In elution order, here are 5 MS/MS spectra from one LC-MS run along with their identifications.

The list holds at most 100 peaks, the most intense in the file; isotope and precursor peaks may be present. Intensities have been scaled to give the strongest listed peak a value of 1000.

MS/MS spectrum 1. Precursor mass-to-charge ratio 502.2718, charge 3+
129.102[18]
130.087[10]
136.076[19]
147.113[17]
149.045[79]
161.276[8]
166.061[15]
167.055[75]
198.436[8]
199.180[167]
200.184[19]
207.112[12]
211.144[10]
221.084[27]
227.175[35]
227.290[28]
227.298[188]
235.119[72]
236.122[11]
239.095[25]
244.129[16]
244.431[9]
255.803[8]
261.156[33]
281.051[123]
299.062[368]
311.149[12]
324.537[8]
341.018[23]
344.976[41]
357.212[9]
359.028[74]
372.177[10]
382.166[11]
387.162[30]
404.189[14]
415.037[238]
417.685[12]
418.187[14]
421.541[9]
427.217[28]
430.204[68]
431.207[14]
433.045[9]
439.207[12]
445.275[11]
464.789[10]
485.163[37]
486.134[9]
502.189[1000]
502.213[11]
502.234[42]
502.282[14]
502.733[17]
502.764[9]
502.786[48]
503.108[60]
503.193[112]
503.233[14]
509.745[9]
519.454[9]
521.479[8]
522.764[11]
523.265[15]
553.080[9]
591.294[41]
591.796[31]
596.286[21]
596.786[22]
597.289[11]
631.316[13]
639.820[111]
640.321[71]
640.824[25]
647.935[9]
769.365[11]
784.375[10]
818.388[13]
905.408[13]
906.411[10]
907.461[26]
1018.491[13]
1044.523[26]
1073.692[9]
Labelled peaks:
147.113	y1
261.156	y2
445.275	y4
907.461	y8
1044.523	y9
522.764	y9++
591.294	y10++
639.820	y11++
227.175	b2
129.102	y1-H2O
130.087	y1-NH3
244.129	y2-NH3
357.212	y3-NH3
199.180	a2
372.177	internal PHH
136.076	Y immonium
200.184	a2 13C
591.796	y10++ 13C
640.321	y11++ 13C
640.824	y11++ 13C2
Interpretation: IIPHHNYNAAINK
Match probability: 99%
Formula: C68H105N21O18
Intensity explained: 18%
Backbone bonds with an ion: 7 of 12
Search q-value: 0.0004

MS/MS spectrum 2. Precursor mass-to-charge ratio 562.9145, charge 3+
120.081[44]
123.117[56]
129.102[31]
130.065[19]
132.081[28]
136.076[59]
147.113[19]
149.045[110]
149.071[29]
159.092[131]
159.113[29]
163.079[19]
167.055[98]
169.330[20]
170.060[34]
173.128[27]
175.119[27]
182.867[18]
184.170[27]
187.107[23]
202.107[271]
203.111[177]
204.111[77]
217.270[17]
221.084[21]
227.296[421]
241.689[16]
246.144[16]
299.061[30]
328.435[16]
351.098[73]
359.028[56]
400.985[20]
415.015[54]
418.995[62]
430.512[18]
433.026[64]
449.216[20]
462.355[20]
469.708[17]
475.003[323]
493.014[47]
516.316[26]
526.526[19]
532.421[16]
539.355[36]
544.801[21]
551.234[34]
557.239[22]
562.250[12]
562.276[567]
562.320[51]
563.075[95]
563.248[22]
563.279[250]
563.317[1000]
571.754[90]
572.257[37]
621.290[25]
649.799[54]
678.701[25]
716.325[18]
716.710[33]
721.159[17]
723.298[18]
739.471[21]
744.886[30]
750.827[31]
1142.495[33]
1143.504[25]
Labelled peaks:
175.119	y1
469.708	y7++
1142.495	y9
571.754	y9++
621.290	y10++
649.799	y11++
750.827	y13++
557.239	p-NH3+++
120.081	F immonium
136.076	Y immonium
159.092	W immonium
572.257	y9++ 13C
1143.504	y9 13C
Interpretation: WSDGVGFSYHNFDR
Match probability: 90%
Formula: C77H99N21O23
Intensity explained: 11%
Backbone bonds with an ion: 6 of 13
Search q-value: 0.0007

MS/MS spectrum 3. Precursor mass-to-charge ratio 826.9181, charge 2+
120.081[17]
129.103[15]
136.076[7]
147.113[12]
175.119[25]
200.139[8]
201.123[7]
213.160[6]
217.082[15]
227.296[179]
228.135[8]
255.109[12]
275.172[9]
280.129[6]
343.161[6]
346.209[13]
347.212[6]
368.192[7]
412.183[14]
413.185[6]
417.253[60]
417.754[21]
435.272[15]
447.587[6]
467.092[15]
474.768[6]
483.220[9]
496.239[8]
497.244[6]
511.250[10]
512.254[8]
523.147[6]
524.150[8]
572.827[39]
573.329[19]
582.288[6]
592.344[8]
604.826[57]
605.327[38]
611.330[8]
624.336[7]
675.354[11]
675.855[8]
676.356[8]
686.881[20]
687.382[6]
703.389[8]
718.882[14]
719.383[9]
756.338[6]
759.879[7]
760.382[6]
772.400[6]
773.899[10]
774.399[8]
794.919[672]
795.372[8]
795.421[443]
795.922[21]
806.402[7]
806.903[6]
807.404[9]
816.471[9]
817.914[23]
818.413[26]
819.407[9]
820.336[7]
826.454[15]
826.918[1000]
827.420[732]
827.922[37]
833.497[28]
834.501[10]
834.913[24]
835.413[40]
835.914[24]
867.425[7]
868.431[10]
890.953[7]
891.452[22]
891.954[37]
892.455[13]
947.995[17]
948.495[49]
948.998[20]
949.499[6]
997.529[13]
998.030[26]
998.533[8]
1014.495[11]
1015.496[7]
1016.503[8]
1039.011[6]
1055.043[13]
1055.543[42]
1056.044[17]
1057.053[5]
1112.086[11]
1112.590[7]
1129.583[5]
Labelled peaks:
175.119	y1
435.272	y3
833.497	y6
417.253	y6++
474.768	y7++
604.826	y9++
718.882	y11++
217.082	b2
820.336	b7
703.389	y5-NH3
816.471	y6-NH3
572.827	y9-CH4SO++
686.881	y11-CH4SO++
756.338	b7-CH4SO
794.919	p-CH4SO++
817.914	p-H2O++
826.918	p++
120.081	F immonium
417.754	y6++ 13C
573.329	y9-CH4SO++ 13C
605.327	y9++ 13C
687.382	y11-CH4SO++ 13C
719.383	y11++ 13C
795.421	p-CH4SO++ 13C
795.922	p-CH4SO++ 13C2
818.413	p-H2O++ 13C
827.420	p++ 13C
827.922	p++ 13C2
834.501	y6 13C
Interpretation: SELDM[Oxidation]LDIREIFR
Match probability: 90%
Formula: C71H117N19O24S
Intensity explained: 77%
Backbone bonds with an ion: 6 of 12
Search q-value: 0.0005

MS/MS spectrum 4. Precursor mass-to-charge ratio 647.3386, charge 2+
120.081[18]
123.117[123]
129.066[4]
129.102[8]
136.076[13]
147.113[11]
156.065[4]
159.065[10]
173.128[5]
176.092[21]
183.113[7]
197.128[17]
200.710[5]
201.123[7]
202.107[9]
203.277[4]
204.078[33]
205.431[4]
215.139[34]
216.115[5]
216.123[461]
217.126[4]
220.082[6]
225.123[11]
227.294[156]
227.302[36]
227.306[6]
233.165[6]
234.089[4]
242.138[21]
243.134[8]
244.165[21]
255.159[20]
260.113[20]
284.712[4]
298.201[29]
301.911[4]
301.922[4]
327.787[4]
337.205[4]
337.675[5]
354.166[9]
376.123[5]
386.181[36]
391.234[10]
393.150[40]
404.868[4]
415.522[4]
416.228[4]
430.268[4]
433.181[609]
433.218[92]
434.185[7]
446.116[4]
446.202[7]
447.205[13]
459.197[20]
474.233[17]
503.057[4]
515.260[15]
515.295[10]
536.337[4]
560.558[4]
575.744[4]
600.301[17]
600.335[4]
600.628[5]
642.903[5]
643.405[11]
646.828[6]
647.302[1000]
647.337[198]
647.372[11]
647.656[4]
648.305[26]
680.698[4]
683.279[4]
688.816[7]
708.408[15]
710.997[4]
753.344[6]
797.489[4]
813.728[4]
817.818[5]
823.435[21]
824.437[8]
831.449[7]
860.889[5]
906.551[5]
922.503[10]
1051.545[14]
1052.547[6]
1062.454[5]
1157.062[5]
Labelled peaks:
147.113	y1
244.165	y2
391.234	y3
708.408	y6
823.435	y7
922.503	y8
1051.545	y9
243.134	b2
129.102	y1-H2O
225.123	b2-H2O
354.166	b3-H2O
215.139	a2
647.337	p++
120.081	F immonium
824.437	y7 13C
1052.547	y9 13C
Interpretation: EIEVDGFLFPK
Match probability: 90%
Formula: C62H92N12O18
Intensity explained: 11%
Backbone bonds with an ion: 7 of 10
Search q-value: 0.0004

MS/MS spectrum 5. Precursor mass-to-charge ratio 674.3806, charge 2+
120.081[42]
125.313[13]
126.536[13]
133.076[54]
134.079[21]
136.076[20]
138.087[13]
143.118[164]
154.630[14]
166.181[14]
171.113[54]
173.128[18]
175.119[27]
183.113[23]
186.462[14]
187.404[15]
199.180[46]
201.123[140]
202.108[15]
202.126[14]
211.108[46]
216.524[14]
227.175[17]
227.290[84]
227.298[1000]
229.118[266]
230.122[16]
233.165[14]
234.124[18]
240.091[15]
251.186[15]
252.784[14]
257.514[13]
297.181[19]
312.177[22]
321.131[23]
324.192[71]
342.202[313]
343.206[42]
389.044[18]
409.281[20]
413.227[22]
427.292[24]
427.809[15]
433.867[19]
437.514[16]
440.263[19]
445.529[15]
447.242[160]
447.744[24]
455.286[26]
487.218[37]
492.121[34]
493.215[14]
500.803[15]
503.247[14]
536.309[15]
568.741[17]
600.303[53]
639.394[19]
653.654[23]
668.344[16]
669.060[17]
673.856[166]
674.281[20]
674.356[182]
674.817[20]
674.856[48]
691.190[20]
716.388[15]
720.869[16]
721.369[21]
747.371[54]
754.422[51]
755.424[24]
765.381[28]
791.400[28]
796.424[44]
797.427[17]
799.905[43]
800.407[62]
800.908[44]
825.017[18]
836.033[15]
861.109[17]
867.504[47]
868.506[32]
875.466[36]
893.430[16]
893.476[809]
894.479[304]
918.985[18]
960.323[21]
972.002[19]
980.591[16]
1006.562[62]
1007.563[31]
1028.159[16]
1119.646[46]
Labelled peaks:
536.309	y4
796.424	y6
893.476	y7
447.242	y7++
1006.562	y8
1119.646	y9
229.118	b2
342.202	b3
455.286	b4
875.466	y7-H2O
211.108	b2-H2O
324.192	b3-H2O
201.123	a2
427.292	a4
199.180	internal LI-CO
227.175	internal LI
487.218	internal PPYE
503.247	internal PYEL
600.303	internal PPYEL
747.371	internal PPYELF
120.081	F immonium
136.076	Y immonium
202.126	a2 13C
230.122	b2 13C
343.206	b3 13C
447.744	y7++ 13C
797.427	y6 13C
894.479	y7 13C
1007.563	y8 13C
Interpretation: EVLIPPYELFK
Match probability: 99%
Formula: C67H102N12O17
Intensity explained: 48%
Backbone bonds with an ion: 5 of 10
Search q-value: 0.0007

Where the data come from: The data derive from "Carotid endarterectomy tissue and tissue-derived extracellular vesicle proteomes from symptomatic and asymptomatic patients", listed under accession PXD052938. Sampled organism(s): Homo sapiens. Proteins were subjected to digestion with trypsin. MS/MS on Orbitrap Exploris 480, fragmentation by HCD.